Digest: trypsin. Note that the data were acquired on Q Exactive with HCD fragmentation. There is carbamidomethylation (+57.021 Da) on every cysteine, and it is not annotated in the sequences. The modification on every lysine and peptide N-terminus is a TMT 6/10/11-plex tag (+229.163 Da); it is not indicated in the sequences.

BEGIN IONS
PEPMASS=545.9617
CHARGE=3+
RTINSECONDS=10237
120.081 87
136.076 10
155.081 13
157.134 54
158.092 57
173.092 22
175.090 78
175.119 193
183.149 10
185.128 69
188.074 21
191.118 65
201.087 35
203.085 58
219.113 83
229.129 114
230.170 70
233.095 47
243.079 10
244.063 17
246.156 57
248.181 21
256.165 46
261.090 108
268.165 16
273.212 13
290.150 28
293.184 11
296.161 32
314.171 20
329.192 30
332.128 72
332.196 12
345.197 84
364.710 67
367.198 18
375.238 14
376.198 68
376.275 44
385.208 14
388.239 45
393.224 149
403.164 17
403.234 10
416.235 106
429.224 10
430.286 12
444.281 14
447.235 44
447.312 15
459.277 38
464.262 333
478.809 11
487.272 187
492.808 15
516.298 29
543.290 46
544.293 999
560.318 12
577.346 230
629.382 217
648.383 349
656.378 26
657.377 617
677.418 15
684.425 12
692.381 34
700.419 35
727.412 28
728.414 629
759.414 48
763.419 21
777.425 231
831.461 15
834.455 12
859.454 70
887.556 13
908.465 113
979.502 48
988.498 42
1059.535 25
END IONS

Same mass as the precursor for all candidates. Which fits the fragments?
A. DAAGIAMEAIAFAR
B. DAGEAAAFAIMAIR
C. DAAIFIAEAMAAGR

A.

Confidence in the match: 99%
Assignments:
120.08 → immonium F
157.13 → int(IA-CO)
158.09 → y(1)-NH3
173.09 → int(EA-CO)
175.09 → int(AM-CO)
175.12 → y(1)
185.13 → int(IA)
191.12 → int(AF-CO)
201.09 → int(EA)
203.09 → int(AM)
219.11 → int(AF)
229.13 → y(2)-NH3
230.17 → intact tag
233.10 → int(ME-CO)
243.08 → int(ME-H2O)
246.16 → y(2)
256.17 → int(AIA)
261.09 → int(ME)
290.15 → int(AFA)
296.16 → int(EAI-H2O)
314.17 → int(EAI)
332.13 → int(AME)
332.20 → int(IAF)
345.20 → b(1)
376.20 → y(3)-NH3
385.21 → int(EAIA)
388.24 → a(2)
393.22 → y(3)
403.16 → int(AMEA)
403.23 → int(AIAF)
416.24 → b(2)
447.24 → y(4)-NH3
459.28 → a(3)
464.26 → y(4)
487.27 → b(3)
516.30 → a(4)
544.29 → b(4)
560.32 → y(5)-NH3
577.35 → y(5)
629.38 → a(5)
648.38 → y(6)
657.38 → b(5)
700.42 → a(6)
728.41 → b(6)
759.41 → y(7)-H2O
777.43 → y(7)
831.46 → a(7)
859.45 → b(7)
908.47 → y(8)
979.50 → y(9)
988.50 → b(8)
1059.54 → b(9)